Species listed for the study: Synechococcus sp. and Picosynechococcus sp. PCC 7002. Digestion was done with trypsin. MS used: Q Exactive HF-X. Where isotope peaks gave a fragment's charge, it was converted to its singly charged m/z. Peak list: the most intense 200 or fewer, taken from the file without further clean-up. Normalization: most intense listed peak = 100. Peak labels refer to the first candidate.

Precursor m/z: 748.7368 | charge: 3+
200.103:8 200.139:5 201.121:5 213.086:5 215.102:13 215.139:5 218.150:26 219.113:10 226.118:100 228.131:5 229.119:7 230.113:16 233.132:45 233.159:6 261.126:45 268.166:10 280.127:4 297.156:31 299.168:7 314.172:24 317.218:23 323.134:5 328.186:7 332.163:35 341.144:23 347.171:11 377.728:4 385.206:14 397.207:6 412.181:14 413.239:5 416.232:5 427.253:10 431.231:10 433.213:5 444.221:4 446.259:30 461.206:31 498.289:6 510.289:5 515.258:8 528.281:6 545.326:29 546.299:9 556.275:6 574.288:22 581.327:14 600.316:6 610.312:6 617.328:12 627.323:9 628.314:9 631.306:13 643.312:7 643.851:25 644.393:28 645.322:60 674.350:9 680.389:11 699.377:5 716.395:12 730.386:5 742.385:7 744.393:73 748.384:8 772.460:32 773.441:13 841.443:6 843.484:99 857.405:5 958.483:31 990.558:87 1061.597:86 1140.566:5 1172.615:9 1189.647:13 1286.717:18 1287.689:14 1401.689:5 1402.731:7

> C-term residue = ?
K = lysine.

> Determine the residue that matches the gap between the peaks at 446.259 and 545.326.
The step is 99.067; valine (V) has residue mass 99.068 and matches it.

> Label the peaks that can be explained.
218.15 y(2)+; 317.22 y(3)+; 446.26 y(4)+; 545.33 y(5)+; 644.39 y(6)+; 772.46 y(7)+; 843.48 y(8)+; 990.56 y(9)+; 1061.60 y(10)+; 1189.65 y(11)+; 1286.72 y(12)+; 643.85 y(12)++; 261.13 b(2)+; 332.16 b(3)+; 461.21 b(4)+; 574.29 b(5)+; 645.32 b(6)+; 744.39 b(7)+; 958.48 b(9)+; 1401.69 b(13)+; 200.14 y(2)-H2O+; 201.12 y(2)-NH3+; 377.73 y(7)-H2O++; 413.24 y(8)-H2O++; 1172.62 y(11)-NH3+; 742.39 y(14)-NH3++; 268.17 b(3)-CH4SO+; 397.21 b(4)-CH4SO+; 510.29 b(5)-CH4SO+; 556.28 b(5)-H2O+; 581.33 b(6)-CH4SO+; 627.32 b(6)-H2O+; 233.13 a(2)+; 433.21 a(4)+; 617.33 a(6)+; 716.40 a(7)+; 200.10 internal QA; 213.09 internal DP; 215.10 internal VD; 219.11 internal AF; 226.12 internal PQ; 228.13 internal QV; 229.12 internal VE; 297.16 internal PQA; 299.17 internal AQV; 314.17 internal LAE; 328.19 internal VVE; 341.14 internal DPQ; 347.17 internal QAF; 385.21 internal AELA; 412.18 internal DPQA; 427.25 internal LAEL; 444.22 internal PQAF; 515.26 internal PQAFA

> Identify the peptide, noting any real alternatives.
1) M[Oxidation]LAELAVVDPQAFAQVVEVAK (99%)

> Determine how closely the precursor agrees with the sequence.
A theoretical m/z of 748.7363 puts the error at +0.6 ppm.